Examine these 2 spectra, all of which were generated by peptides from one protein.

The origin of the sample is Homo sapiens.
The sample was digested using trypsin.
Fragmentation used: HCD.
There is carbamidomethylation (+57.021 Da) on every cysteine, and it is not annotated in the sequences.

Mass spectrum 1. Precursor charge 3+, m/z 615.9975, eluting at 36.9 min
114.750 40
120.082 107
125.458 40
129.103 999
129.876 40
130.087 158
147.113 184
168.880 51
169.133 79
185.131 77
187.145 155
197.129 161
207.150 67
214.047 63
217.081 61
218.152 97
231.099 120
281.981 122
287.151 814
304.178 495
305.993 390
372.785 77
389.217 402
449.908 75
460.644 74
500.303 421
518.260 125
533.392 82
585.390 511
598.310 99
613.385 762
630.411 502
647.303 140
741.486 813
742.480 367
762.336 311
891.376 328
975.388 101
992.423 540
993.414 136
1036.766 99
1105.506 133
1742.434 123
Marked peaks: F immonium (120.08); y_1-18 (129.10); y_1-17 (130.09); y_1 (147.11); internal-PV-28 (169.13); internal-PV (197.13); y_2 (218.15); internal-TE (231.10); b_2-17 (287.15); b_2 (304.18); y_4 (389.22); b_4 (500.30); y_5 (518.26); a_5 (585.39); b_5 (613.39); y_6 (647.30); b_6 (741.49); y_7 (762.34); y_8 (891.38); y_9-17 (975.39); y_9 (992.42); y_10 (1105.51)
Candidates:
  FRPVLKLTEDEEGNAK (prob. 0.99)

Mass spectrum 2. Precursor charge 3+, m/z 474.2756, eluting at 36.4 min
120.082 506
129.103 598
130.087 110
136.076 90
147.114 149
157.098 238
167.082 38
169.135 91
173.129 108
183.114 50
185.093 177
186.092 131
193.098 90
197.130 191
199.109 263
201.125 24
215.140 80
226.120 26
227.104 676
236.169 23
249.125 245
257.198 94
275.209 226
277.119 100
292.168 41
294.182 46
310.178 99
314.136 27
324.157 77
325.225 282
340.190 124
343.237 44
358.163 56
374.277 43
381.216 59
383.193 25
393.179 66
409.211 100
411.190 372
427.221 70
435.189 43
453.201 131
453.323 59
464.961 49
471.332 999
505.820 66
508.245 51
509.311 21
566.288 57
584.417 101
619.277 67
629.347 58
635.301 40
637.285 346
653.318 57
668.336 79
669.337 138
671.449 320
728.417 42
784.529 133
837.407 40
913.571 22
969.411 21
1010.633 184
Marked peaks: y_1-18 (129.10); y_1-17 (130.09); y_1 (147.11); a_2 (157.10); b_2-18 (167.08); internal-PV-28 (169.14); internal-IS-28 (173.13); internal-IS-18 (183.11); b_2 (185.09); internal-PV (197.13); internal-PE-28 (199.11); internal-IS (201.13); internal-PE (227.10); y_4^2 (236.17); y_2-18 (257.20); y_2 (275.21); internal-SPE (314.14); internal-PEP (324.16); internal-PVK (325.23); internal-PQ(deam)I (340.19); y_3 (374.28); a_4 (383.19); b_4-18 (393.18); b_4 (411.19); internal-PQ(deam)IS (427.22); internal-PEPQ(deam) (453.20); y_4-18 (453.32); y_4 (471.33); y_9^2 (505.82); b_5 (508.25); internal-PEPQ(deam)I (566.29); y_5 (584.42); b_6-18 (619.28); b_12-17^2 (629.35); b_6 (637.29); internal-PEPQ(deam)IS (653.32); y_6 (671.45); y_7 (784.53); b_8 (837.41); y_8 (913.57); y_9 (1010.63)
Candidates:
  PSPEPQ(deam)ISIPVKK (prob. 0.99)

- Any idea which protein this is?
  Pyruvate dehydrogenase protein X component, mitochondrial (PDHX, O00330).

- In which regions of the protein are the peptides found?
  PSPEPQISIPVKK (161-173), FRPVLKLTEDEEGNAK (445-460).

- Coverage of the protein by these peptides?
  Coverage 6% (29/501 residues).